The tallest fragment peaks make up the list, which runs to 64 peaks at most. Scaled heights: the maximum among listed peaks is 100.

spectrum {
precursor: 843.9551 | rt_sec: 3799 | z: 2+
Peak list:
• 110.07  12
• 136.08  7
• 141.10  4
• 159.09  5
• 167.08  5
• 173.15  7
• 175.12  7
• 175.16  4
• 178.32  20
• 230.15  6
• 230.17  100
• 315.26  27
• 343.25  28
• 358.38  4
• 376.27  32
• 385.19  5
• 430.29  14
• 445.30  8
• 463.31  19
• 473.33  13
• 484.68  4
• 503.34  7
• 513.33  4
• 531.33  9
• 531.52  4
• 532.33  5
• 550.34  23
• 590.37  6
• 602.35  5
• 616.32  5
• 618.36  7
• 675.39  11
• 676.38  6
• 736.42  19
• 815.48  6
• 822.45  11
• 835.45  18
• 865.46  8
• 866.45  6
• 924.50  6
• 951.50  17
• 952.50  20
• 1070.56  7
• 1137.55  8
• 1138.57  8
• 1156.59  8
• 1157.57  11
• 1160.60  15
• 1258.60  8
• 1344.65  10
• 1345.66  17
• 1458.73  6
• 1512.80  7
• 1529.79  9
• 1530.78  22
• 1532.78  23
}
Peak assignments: 376.27 -> y1, 463.31 -> y2, 550.34 -> y3, 736.42 -> y4, 865.46 -> y5, 1156.59 -> y8, 1344.65 -> y10, 343.25 -> b1, 430.29 -> b2, 531.33 -> b3, 618.36 -> b4, 675.39 -> b5, 822.45 -> b6, 951.50 -> b7, 445.30 -> y2-H2O, 532.33 -> y3-H2O, 1138.57 -> y8-H2O, 315.26 -> a1, 503.34 -> a3, 590.37 -> a4, 835.45 -> p-NH3++, 159.09 -> immonium W, 230.17 -> cleaved tag, 952.50 -> b7 iso1, 1345.66 -> y10 iso1
Proposed peptide: [+229.1629]-LSTSGFEWSSK[+229.1629] [99%]
Modified residues: a TMT 6/10/11-plex tag on the N-terminus and a TMT 6/10/11-plex tag on K11 | Theoretical neutral mass: 1685.9030 Da | Mass error: -4.4 ppm | Share of listed intensity explained: 63% | Bonds covered: 10 of 10 | Residues whose order the peaks leave open: none

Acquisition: The sample under study is from Homo sapiens. Proteins extracted in 8 M urea, reduced, alkylated, trypsin digested 14 h, TMT sixplex labelled, pooled, desalted, HPLC fractionated; nano-LC-MS/MS on Orbitrap Fusion Lumos in data-dependent acquisition. Enzymatic digestion was performed using trypsin. The mass spectrometer used was Orbitrap Fusion Lumos, with HCD as the fragmentation method.